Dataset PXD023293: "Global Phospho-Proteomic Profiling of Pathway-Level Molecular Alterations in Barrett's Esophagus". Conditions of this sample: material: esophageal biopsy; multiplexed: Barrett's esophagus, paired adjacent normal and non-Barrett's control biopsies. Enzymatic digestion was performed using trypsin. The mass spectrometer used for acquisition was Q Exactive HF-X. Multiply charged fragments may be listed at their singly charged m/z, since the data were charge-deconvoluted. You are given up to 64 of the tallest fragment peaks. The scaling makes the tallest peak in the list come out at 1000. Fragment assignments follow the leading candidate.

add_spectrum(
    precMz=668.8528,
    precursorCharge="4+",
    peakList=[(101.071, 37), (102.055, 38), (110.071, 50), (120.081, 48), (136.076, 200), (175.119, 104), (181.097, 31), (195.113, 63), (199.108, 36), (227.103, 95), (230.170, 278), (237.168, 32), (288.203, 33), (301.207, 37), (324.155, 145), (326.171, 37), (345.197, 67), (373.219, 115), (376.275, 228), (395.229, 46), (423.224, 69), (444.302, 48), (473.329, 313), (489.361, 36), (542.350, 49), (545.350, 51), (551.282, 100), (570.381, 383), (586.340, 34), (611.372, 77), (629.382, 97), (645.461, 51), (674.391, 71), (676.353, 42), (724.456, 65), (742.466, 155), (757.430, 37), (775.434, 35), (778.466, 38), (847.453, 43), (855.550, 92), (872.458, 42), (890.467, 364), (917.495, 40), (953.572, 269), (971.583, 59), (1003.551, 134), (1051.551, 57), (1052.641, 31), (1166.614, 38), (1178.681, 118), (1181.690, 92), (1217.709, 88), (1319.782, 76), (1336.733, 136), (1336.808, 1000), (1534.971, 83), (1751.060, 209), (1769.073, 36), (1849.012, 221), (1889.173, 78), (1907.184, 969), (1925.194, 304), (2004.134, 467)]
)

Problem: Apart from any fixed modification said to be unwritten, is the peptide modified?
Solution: Modified: yes (a TMT 6/10/11-plex tag on the N-terminus, carbamidomethylation on C9 and a TMT 6/10/11-plex tag on K19).

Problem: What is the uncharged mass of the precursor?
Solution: Result 2671.382 Da; calc: (m/z − 1.00728) × 4.

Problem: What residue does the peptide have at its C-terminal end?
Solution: Lysine [K].

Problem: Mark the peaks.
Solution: 101.071 (imm Q); 102.055 (imm E); 136.076 (imm Y); 230.170 (tag ion); 237.168 (y2^2); 324.155 (int. EPP); 326.171 (int. PEV); 376.275 (y1); 423.224 (int. PPEV); 444.302 (b2); 473.329 (y2); 545.350 (b3); 551.282 (int. PPEVQ); 570.381 (y3); 674.391 (b4); 757.430 (b5-18); 775.434 (b5); 778.466 (y5-17); 872.458 (b6-18); 890.467 (b6); 1003.551 (b7); 1166.614 (b8); 1217.709 (y9)

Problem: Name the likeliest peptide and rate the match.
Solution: {"[TMT6plex]-TLTETDLYC[Carbamidomethyl]EPPEVQPPPK[TMT6plex]": 0.99}

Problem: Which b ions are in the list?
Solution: b2, b3, b4, b5, b6, b7 and b8.

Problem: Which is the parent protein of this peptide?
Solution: Plexin-B2 (PLXNB2, O15031), residues 1141 to 1159.

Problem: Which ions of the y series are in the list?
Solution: y1, y2, y3 and y9.

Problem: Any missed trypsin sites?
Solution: Zero missed sites.